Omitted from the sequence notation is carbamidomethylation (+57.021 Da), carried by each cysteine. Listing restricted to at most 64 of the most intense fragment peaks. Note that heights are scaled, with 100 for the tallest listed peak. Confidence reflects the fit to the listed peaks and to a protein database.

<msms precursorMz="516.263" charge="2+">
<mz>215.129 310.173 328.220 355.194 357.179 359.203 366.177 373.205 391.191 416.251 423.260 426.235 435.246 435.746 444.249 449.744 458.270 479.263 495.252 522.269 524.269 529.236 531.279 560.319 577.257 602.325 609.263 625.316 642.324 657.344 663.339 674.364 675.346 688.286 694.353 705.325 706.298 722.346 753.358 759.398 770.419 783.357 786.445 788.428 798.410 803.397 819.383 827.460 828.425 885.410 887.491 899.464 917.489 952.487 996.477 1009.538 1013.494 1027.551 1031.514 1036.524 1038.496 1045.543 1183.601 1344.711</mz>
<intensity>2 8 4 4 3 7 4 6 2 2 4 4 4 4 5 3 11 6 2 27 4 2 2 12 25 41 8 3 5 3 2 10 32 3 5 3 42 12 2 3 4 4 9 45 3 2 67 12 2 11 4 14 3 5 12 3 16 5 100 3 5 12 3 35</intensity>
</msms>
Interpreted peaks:
y2 +YK	310.173
y3 +I	423.260
y4 +H	560.319
y5 +D	675.346
y6 +L	788.428
b3 +DQL	357.179
b5 +DH	609.263
b6 +I	722.346
b7 +Y	885.410
y6-H2O	770.419
y7-NH3	899.464
y7-H2O^2	449.744
b6-NH3	705.325
a6	694.353
precursor	1031.514
internal-LDH	366.177
internal-LDHI	479.263
Best match: DQLDHIYK (secure)
Modifications: none
Molecular formula: C46H70N12O15
Calculated monoisotopic mass: 1030.5084 Da
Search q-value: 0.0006
From protein: Clustered mitochondria protein homolog (Cluh, Q5SW19)
Position in protein: 805-812
Taxon: Mus musculus
Stretches of unproven order: D1-Q2

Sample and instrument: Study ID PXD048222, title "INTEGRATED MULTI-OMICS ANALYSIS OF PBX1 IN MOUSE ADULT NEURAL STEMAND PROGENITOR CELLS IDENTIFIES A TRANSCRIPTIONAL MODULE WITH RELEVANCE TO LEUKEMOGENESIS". organism=Mus musculus. The proteins were cleaved with trypsin. Measurements were performed with timsTOF Pro 2 as the instrument. Where isotope peaks gave a fragment's charge, it was converted to its singly charged m/z.